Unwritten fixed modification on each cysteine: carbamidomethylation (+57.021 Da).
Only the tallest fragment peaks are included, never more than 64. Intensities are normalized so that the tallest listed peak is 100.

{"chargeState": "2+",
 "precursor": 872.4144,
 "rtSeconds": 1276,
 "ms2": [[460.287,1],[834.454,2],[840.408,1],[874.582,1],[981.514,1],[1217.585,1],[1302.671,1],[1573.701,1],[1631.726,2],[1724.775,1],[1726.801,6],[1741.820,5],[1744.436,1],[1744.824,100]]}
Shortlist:
#1 LGTDESCFNM[Oxidation]ILATR - fairly confident
Mods: oxidation on M10 | Molecular formula: C72H118N20O26S2 | Calculated mass: 1742.7968 Da | Error: +10.0 ppm | Bond coverage: 4 of 14 | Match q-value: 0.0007 | From protein: Annexin A7 (Anxa7, Q07076) | Residues: 332-346
Peak annotations: 834.454 -> y7 | 1573.701 -> y13 | 840.408 -> parent-CH4SO++ | 981.514 -> y8 | 460.287 -> y4

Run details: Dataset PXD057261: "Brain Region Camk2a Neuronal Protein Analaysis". Species of origin: Mus musculus. Sample conditions: extract: BONCAT-labelled protein enrichment (DBCO beads). enzyme=trypsin. The instrument was timsTOF Pro.